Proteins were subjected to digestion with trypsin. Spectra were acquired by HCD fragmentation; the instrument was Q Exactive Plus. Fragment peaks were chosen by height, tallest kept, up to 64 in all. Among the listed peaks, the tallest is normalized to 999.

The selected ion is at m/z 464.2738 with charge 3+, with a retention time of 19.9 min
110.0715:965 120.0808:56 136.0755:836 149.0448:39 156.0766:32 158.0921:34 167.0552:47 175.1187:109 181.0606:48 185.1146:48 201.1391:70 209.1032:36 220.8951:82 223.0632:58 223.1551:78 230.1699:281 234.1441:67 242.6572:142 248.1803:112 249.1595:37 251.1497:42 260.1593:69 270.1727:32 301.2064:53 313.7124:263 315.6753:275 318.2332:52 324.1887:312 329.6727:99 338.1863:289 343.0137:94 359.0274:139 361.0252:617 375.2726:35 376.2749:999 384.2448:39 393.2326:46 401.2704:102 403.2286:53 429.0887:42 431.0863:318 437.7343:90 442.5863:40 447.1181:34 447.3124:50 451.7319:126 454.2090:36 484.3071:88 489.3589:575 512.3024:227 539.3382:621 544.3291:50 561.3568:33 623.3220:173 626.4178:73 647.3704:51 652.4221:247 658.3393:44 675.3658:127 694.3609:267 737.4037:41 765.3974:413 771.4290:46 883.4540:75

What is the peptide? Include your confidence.
* [TMT6plex]-YTEAAHIK[TMT6plex]: firm, 99%

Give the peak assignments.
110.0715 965 imm. H
120.0808 56 ?
136.0755 836 imm. Y
149.0448 39 ?
156.0766 32 ?
158.0921 34 ?
167.0552 47 ?
175.1187 109 ?
181.0606 48 ?
185.1146 48 ?
201.1391 70 ?
209.1032 36 internal AH
220.8951 82 ?
223.0632 58 ?
223.1551 78 internal HI-CO
230.1699 281 tag ion
234.1441 67 ?
242.6572 142 ?
248.1803 112 ?
249.1595 37 ?
251.1497 42 internal HI
260.1593 69 ?
270.1727 32 ?
301.2064 53 ?
313.7124 263 y3^2
315.6753 275 ?
318.2332 52 ?
324.1887 312 ?
329.6727 99 ?
338.1863 289 ?
343.0137 94 ?
359.0274 139 ?
361.0252 617 ?
375.2726 35 ?
376.2749 999 y1
384.2448 39 ?
393.2326 46 b1
401.2704 102 ?
403.2286 53 ?
429.0887 42 ?
431.0863 318 ?
437.7343 90 ?
442.5863 40 ?
447.1181 34 ?
447.3124 50 ?
451.7319 126 b6^2
454.2090 36 ?
484.3071 88 ?
489.3589 575 y2
512.3024 227 ?
539.3382 621 ?
544.3291 50 ?
561.3568 33 ?
623.3220 173 b3
626.4178 73 y3
647.3704 51 ?
652.4221 247 ?
658.3393 44 ?
675.3658 127 ?
694.3609 267 b4
737.4037 41 a5
765.3974 413 b5
771.4290 46 ?
883.4540 75 ?

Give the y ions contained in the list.
y1, y2 and y3.

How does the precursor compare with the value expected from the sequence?
Theoretical m/z 464.2747; mass error -1.9 ppm.